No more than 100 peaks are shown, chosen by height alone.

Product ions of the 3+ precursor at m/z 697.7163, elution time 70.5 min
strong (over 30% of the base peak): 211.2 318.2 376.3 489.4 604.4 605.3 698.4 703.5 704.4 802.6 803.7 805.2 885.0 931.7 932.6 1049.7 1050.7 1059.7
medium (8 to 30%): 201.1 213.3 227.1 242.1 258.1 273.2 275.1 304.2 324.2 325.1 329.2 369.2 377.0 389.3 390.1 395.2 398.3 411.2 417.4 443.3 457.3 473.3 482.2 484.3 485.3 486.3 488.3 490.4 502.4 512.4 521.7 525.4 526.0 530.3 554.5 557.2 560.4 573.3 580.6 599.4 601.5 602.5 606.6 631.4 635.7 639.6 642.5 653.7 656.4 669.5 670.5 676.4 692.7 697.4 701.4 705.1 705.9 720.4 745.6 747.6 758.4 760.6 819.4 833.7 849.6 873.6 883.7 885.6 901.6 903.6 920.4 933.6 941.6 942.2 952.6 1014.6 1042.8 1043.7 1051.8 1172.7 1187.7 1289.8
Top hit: IGFVLASGSSLQEVVDITQK
Certainty: almost certain, 99%
Other contenders: none close
Formula: C93H155N23O31 | Monoisotopic mass: 2090.1259 Da | Mass error: +0.5 ppm | Share of listed intensity explained: 34% | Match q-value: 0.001 | Residues whose order the peaks leave open: I1-F3, L5-A6, S7-G8, T18-K20
Labelled peaks: 318.2 -> b3, 376.3 -> y3, 417.4 -> b4, 489.4 -> y4, 490.4 -> y4 iso1, 512.4 -> b5-H2O, 601.5 -> b6, 604.4 -> y5, 670.5 -> b7-H2O, 703.5 -> y6, 704.4 -> y6 iso1, 745.6 -> b8, 802.6 -> y7, 803.7 -> y7 iso1, 901.6 -> b10-H2O, 931.7 -> y8, 932.6 -> y8 iso1, 1059.7 -> y9, 1172.7 -> y10, 1289.8 -> b13

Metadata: Sample organism: Arabidopsis thaliana. Sample details: genotype: DCS4 overexpression (Flag tag); treatment: immunoprecipitation bait DCS4 (Flag tag). The enzyme used for digestion was trypsin. Instrument = Orbitrap Fusion; fragmentation = HCD. Low-resolution MS/MS; allow 0.5 m/z on fragment masses.